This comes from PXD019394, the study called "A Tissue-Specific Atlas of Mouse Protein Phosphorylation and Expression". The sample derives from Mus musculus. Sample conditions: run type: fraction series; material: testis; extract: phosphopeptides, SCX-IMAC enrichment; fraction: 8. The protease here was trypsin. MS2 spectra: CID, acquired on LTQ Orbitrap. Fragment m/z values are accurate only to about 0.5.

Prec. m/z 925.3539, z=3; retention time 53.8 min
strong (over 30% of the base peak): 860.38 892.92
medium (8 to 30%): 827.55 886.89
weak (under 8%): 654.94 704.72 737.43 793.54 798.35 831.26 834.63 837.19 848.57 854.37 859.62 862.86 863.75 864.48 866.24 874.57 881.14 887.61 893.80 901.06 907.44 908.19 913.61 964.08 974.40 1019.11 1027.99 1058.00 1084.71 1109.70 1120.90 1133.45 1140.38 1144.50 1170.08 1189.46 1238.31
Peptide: GQLHGS(+79.97)S(+79.97)DES(+79.97)EVENEAKDIFSQK
Probability correct: 90%
Bond coverage: 3 of 22 | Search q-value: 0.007 | Source protein: U3 small nucleolar RNA-associated protein 18 homolog (Utp18, Q5SSI6) | Protein's organism: Mus musculus | Precursor neutral mass: 2773.040 Da | Residues the ladder does not order: G1-S7, D8-E11, V12-E13, N14-K23
Fragment annotation:
704.72: y12++
827.55: b7
798.35: b13++
848.57: y7-NH3
831.26: y21-H3PO4+++
892.92: prec-H3PO4+++